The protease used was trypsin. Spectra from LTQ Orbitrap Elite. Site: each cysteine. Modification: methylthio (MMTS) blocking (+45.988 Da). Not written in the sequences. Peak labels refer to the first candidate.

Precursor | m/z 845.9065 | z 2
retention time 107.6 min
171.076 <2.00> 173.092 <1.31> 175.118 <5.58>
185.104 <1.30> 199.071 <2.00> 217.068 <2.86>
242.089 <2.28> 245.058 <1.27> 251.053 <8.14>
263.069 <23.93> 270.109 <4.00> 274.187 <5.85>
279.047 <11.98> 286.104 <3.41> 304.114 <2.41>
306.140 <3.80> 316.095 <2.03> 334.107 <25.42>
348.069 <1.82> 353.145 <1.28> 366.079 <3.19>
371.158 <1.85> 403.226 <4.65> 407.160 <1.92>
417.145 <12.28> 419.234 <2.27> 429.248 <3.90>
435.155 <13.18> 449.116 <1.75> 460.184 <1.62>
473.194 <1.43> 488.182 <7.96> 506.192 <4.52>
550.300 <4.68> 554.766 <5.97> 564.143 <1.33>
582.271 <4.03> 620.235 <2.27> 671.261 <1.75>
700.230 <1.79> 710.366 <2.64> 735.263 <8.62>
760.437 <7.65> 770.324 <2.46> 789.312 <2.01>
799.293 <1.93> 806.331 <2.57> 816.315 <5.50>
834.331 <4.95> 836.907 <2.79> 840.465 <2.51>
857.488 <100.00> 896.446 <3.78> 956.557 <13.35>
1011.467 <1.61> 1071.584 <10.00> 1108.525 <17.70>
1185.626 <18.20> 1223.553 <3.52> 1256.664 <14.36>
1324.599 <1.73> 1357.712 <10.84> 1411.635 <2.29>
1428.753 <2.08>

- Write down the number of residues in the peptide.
  Its length is 15 residues.

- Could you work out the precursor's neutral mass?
  1689.798 Da, obtained as 2 × (m/z − 1.00728).

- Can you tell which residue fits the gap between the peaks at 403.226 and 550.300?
  Subtraction gives 147.074, which matches the residue mass of phenylalanine (F) (147.068).

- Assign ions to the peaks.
  175.118 [y1]; 274.187 [y2]; 403.226 [y3]; 550.300 [y4]; 760.437 [y6]; 857.488 [y7]; 429.248 [y7++]; 956.557 [y8]; 1071.584 [y9]; 1185.626 [y10]; 1256.664 [y11]; 1357.712 [y12]; 1428.753 [y13]; 263.069 [b2]; 334.107 [b3]; 435.155 [b4]; 506.192 [b5]; 620.235 [b6]; 735.263 [b7]; 834.331 [b8]; 840.465 [y7-NH3]; 199.071 [b2-CH4SO]; 245.058 [b2-H2O]; 270.109 [b3-CH4SO]; 316.095 [b3-H2O]; 371.158 [b4-CH4SO]; 417.145 [b4-H2O]; 488.182 [b5-H2O]; 671.261 [b7-CH4SO]; 816.315 [b8-H2O]; 407.160 [a4]; 806.331 [a8]; 836.907 [prec-H2O++]; 173.092 [int AT]

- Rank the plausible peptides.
    M(ox)DATANDVPPLFEVR, 99%